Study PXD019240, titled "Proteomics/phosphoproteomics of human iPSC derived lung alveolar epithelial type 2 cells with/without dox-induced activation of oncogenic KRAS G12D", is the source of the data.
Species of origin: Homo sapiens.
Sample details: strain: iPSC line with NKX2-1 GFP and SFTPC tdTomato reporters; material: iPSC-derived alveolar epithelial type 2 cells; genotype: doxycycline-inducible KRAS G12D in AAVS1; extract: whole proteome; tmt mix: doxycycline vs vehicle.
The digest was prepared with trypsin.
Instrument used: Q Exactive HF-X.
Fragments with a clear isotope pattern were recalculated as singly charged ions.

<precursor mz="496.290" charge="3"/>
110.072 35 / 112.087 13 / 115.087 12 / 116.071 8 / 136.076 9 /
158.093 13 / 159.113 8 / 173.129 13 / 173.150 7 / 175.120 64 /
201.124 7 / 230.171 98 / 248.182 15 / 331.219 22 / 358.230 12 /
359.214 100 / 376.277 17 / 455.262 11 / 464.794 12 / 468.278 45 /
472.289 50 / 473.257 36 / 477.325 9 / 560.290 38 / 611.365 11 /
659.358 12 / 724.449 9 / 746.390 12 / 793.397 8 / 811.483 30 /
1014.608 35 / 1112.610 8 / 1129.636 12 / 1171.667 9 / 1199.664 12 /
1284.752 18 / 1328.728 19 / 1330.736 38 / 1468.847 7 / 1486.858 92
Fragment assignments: 175.120 y1 +R | 472.289 y4 +PSI | 1014.608 y9 | 1129.636 y10 +D | 358.230 b1 +(+229.16)-Q | 473.257 b2 +D | 560.290 b3 +S | 659.358 b4 +V | 746.390 b5 +S | 1199.664 b9 | 158.093 y1-NH3 | 455.262 y4-NH3 | 611.365 y5-NH3 | 724.449 y6-NH3 | 811.483 y7-NH3 | 1171.667 a9 | 1486.858 precursor | 112.087 R-NH3 immonium | 230.171 cleaved tag
Best match: (+229.16)-QDSVSLRPSIR - secure, 99%
Modifications: a TMT 6/10/11-plex tag on the N-terminus
Chemical formula: C60[13C]4H112N19[15N]O20
Theoretical neutral mass: 1485.8466 Da
Bonds covered: 8 of 10
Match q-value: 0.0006
Protein match: RNA polymerase II elongation factor ELL (ELL, P55199)
Position in protein: 45-55
Order not fixed by the main ion series: L6-R7, P8-S9